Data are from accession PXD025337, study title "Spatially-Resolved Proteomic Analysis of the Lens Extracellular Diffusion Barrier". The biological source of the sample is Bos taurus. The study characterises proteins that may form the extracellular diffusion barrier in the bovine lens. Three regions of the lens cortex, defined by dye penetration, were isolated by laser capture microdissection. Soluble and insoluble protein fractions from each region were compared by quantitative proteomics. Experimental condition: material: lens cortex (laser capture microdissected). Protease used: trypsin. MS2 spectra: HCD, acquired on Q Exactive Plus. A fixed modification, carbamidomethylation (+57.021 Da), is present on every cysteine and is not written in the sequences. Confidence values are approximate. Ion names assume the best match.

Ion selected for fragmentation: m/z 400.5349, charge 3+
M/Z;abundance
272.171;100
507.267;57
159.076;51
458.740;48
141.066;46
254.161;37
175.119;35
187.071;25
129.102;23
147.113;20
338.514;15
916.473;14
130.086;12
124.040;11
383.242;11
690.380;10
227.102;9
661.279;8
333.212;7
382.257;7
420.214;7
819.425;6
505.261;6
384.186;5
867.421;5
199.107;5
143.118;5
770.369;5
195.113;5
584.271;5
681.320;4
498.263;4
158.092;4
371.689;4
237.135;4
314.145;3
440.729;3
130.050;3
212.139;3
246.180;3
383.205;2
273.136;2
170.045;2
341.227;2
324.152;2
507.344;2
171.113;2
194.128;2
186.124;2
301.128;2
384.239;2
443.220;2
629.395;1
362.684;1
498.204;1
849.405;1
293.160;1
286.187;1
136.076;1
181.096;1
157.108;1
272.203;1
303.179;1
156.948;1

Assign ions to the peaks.
ion	m/z
y1 +K	147.113
y2 +V	246.180
y3 +S	333.212
y5 +GD	505.261
y7 +GK	690.380
y8 +E	819.425
y9 +P	916.473
y9(2+)	458.740
y10(2+) +P	507.267
y10(3+)	338.514
b2 +GE	187.071
y1-H2O	129.102
y1-NH3	130.086
y10-H2O(2+)	498.263
a2	159.076
EPP internal	324.152
PEGKGD internal	584.271

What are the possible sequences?
GEPPEGKGDSVK - 0.99